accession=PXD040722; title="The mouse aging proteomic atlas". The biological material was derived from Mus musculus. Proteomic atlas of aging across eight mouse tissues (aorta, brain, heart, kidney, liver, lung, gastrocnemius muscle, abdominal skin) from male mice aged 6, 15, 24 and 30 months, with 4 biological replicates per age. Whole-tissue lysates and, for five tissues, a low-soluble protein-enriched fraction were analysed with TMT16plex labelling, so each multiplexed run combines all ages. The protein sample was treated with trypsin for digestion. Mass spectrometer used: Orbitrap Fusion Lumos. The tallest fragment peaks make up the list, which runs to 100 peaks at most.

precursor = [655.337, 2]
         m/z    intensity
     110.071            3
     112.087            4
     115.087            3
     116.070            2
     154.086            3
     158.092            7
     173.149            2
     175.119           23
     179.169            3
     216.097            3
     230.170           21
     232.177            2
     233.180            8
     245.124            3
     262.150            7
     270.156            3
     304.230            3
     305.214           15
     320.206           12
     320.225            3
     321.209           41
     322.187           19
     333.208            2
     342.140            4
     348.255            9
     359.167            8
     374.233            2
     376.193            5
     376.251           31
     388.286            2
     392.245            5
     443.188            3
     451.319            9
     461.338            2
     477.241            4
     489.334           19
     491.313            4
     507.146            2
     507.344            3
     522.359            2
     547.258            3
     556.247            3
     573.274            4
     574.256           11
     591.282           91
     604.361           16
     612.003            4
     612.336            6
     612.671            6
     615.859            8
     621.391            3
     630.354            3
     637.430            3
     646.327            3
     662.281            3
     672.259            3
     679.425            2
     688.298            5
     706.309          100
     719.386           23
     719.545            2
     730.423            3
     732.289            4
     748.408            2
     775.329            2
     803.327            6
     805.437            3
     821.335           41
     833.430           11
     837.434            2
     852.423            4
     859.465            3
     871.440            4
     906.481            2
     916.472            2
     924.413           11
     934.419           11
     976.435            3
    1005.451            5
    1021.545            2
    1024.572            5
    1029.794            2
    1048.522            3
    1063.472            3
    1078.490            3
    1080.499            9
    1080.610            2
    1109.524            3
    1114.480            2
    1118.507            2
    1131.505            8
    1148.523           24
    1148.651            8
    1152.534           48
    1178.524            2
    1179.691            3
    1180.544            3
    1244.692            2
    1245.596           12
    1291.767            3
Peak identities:
175.119: y(1)+
262.150: y(2)+
376.193: y(3)+
477.241: y(4)+
591.282: y(5)+
706.309: y(6)+
821.335: y(7)+
934.419: y(8)+
376.251: b(1)+
489.334: b(2)+
604.361: b(3)+
719.386: b(4)+
833.430: b(5)+
1048.522: b(7)+
158.092: y(1)-NH3+
245.124: y(2)-NH3+
359.167: y(3)-NH3+
573.274: y(5)-H2O+
574.256: y(5)-NH3+
688.298: y(6)-H2O+
803.327: y(7)-H2O+
916.472: b(6)-H2O+
348.255: a(1)+
461.338: a(2)+
805.437: a(5)+
646.327: precursor-H2O++
216.097: internal NT
112.087: Imm-R-NH3
305.214: intact tag
Interpretation: [TMTpro]-AIN[Deamidated]DNTNSR
Confidence: high, 99%
Molecular formula: C46[13C]7H89N15[15N]2O21 | Intensity explained: 53% | Backbone bonds with an ion: 8 of 8 | Protein match: Transmembrane emp24 domain-containing protein 2 (Tmed2, Q9R0Q3) | Protein positions: 160-168 | Taxon: Mus musculus | Measured neutral mass: 1308.659 Da | Residues whose order the peaks leave open: none